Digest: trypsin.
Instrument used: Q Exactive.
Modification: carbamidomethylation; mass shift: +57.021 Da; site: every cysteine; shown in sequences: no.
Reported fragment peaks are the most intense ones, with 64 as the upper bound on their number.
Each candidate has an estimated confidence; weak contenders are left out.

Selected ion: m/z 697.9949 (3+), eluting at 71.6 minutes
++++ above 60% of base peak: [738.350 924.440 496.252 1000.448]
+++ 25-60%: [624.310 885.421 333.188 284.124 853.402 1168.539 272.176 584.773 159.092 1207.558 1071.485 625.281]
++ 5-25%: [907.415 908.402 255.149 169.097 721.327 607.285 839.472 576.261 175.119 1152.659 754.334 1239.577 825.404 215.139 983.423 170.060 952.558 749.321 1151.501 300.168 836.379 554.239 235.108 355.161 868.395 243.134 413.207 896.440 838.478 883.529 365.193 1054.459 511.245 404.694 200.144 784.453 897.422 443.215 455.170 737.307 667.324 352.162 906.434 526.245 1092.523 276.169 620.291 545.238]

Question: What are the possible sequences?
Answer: WLMEHGVAPADFNQYGTR - 0.99

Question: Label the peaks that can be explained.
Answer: [(159.092, "Imm-W"), (169.097, "int. AP"), (175.119, "y_1"), (272.176, "a_2"), (276.169, "y_2"), (284.124, "int. PAD"), (300.168, "b_2"), (333.188, "y_3"), (355.161, "int. APAD"), (365.193, "int. HGVA"), (443.215, "y_7++"), (455.170, "int. MEHG"), (496.252, "y_4"), (511.245, "b_9++"), (545.238, "int. PADFN"), (576.261, "y_10-NH3++"), (584.773, "y_10++"), (607.285, "y_5-NH3"), (620.291, "y_11++"), (624.310, "y_5"), (721.327, "y_6-NH3"), (738.350, "y_6"), (754.334, "b_6"), (825.404, "a_7"), (853.402, "b_7"), (868.395, "y_7-NH3"), (885.421, "y_7"), (896.440, "a_8"), (906.434, "b_8-H2O"), (924.440, "b_8"), (983.423, "y_8-NH3"), (1000.448, "y_8"), (1054.459, "y_9-NH3"), (1071.485, "y_9"), (1092.523, "b_10"), (1168.539, "y_10"), (1207.558, "b_11"), (1239.577, "y_11")]

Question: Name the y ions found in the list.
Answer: y1, y2, y3, y4, y5, y6, y7, y8, y9, y10 and y11.

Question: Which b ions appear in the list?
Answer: b2, b6, b7, b8, b9, b10 and b11.

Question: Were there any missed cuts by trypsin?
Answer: None present.

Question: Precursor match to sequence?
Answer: Calculated m/z: 697.9950; error: -0.2 ppm.